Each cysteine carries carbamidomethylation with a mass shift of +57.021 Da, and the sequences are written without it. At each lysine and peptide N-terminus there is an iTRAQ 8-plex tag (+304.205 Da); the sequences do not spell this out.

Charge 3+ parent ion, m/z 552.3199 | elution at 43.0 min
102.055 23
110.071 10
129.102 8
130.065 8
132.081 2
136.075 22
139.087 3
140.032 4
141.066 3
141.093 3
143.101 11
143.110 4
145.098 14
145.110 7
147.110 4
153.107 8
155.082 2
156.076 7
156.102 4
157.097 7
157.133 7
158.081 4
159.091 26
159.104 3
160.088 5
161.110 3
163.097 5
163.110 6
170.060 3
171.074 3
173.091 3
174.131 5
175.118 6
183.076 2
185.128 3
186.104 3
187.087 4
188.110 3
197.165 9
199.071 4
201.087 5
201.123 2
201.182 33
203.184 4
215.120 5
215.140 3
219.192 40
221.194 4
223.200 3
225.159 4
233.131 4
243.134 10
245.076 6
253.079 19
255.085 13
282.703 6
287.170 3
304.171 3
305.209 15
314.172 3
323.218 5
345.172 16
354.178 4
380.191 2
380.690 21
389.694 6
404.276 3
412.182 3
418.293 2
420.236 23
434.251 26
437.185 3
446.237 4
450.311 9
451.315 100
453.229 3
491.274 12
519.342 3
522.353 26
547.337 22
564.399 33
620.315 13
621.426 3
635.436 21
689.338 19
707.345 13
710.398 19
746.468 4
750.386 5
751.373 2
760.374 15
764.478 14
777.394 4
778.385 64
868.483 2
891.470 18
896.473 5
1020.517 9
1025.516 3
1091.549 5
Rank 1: N[Deamidated]AESAIEALK (99%)
Modified residues: deamidation on N1; Chemical formula: C58[13C]14H123N17[15N]2O24; Monoisotopic mass: 1653.9399 Da; Explained intensity: 41%; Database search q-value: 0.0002
Peaks accounted for:
- 451.315: y1
- 564.399: y2
- 282.703: y2++
- 635.436: y3
- 764.478: y4
- 420.236: b1
- 491.274: b2
- 620.315: b3
- 707.345: b4
- 778.385: b5
- 891.470: b6
- 1020.517: b7
- 1091.549: b8
- 746.468: y4-H2O
- 689.338: b4-H2O
- 760.374: b5-H2O
- 750.386: a5
- 314.172: internal AIE
- 102.055: imm. E
- 305.209: tag ion

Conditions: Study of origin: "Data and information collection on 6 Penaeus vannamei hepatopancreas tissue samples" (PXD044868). This sample is of Penaeus vannamei origin. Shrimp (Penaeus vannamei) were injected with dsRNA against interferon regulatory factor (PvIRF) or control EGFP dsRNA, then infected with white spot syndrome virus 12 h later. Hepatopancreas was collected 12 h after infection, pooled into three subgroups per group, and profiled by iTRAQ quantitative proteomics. Sample conditions: material: hepatopancreas; treatment: white spot syndrome virus infection; time: 12 h post infection. The proteins underwent trypsin digestion. Spectra were acquired on Q Exactive HF.